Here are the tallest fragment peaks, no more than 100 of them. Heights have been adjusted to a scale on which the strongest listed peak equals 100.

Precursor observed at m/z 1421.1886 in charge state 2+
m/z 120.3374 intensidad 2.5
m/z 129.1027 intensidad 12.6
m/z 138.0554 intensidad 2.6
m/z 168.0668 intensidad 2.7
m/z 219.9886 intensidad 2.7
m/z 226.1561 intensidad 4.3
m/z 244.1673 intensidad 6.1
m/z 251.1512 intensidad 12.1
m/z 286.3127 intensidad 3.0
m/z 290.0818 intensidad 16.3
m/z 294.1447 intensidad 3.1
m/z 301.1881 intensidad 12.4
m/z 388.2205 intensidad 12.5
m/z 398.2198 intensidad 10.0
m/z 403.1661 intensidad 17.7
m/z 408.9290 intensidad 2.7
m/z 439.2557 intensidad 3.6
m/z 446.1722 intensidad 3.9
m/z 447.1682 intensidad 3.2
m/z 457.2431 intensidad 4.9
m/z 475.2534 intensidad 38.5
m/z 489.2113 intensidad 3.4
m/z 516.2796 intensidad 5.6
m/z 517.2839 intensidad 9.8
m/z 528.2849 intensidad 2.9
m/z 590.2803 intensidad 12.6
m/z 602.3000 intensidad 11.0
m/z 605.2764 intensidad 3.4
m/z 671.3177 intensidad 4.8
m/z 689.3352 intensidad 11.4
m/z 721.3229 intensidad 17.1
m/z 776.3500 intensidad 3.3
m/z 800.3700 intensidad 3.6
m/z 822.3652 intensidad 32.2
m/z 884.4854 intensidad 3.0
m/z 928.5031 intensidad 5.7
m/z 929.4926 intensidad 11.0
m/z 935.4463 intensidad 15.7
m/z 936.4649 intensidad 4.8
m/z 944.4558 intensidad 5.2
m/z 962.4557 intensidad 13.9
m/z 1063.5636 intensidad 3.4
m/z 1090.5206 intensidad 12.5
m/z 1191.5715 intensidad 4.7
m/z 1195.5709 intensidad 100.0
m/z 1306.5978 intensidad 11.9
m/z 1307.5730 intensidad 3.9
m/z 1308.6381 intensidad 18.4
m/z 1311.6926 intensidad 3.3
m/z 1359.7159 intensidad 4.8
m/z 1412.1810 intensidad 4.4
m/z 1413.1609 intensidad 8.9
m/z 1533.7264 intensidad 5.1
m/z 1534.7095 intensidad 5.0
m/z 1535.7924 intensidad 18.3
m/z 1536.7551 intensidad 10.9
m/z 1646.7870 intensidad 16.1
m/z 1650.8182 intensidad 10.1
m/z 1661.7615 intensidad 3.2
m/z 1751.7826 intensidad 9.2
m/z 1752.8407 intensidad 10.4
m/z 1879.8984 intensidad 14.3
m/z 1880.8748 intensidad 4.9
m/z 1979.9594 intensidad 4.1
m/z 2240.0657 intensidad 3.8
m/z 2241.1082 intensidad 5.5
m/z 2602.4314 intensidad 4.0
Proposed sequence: AKC[Carbamidomethyl]ELSSSVQTDINLPYLTMDSSGPK
Confidence: confident, 99%
Modified residues: carbamidomethylation on C3 | Formula: C120H197N31O44S2 | Calculated monoisotopic mass: 2840.3572 Da | Intensity explained: 72% | Backbone bonds with an ion: 18 of 25 | Protein: Stress-70 protein, mitochondrial (HSPA9, P38646) | Location: 315-340 | Protein's organism: Homo sapiens
Identified fragments:
- 129.10: y1-H2O
- 226.16: y2-H2O
- 244.17: y2
- 290.08: int. C[Carbamidomethyl]E
- 301.19: y3
- 388.22: y4
- 403.17: int. C[Carbamidomethyl]EL
- 457.24: y5-H2O
- 475.25: y5
- 489.21: b4
- 590.28: y6
- 602.30: b5
- 671.32: b6-H2O
- 689.34: b6
- 721.32: y7
- 776.35: b7
- 822.37: y8
- 935.45: y9
- 944.46: b9-H2O
- 962.46: b9
- 1090.52: b10
- 1191.57: b11
- 1195.57: y11
- 1306.60: b12
- 1308.64: y12
- 1412.18: parent-H2O++
- 1533.73: b14
- 1535.79: y14
- 1646.79: b15
- 1650.82: y15
- 1879.90: y17
- 2240.07: y21

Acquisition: Taxon: Homo sapiens. Sample details: material: cell line; strain: PEO1. Cleaved with trypsin. Tandem mass spectra were obtained by HCD.